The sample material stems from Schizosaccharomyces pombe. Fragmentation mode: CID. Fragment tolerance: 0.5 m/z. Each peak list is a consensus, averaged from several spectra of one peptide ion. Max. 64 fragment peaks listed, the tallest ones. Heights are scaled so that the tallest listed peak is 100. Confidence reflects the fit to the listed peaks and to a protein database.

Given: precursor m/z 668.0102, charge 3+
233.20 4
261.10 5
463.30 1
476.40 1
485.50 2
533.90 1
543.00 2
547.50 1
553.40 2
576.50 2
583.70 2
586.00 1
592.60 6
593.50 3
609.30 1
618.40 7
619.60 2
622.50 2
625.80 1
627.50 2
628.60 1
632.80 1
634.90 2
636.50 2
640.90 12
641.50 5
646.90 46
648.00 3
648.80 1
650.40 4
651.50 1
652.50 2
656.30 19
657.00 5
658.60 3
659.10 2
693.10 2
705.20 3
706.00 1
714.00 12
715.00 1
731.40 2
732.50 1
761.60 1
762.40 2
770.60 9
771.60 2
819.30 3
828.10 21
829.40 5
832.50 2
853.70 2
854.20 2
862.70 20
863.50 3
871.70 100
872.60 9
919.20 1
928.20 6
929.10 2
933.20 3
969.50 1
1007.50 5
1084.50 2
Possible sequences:
- M[Oxidation]LSDINEVDHTIASLSLK (prob. 0.99)
Chemical formula: C85H144N22O31S | Monoisotopic mass: 2001.0089 Da | Explained intensity: 52% | Bonds covered: 9 of 17 | Protein: Actin cytoskeleton-regulatory complex protein pan1 (pan1, Q10172) | Residues: 1073-1090
Peak labels:
y(16)++: 871.70
y(15)++: 828.10
y(16)-H2O++ or b(16)-H2O++: 862.70
y(13)++: 714.00
y(14)++: 770.60
y(6): 618.40
y(11)++: 592.60
y(12)++: 657.00
b(2): 261.10
a(2): 233.20
b(7): 819.30
y(6) isotope: 619.60
y(9)++: 485.50
y(7): 731.40
y(7) isotope: 732.50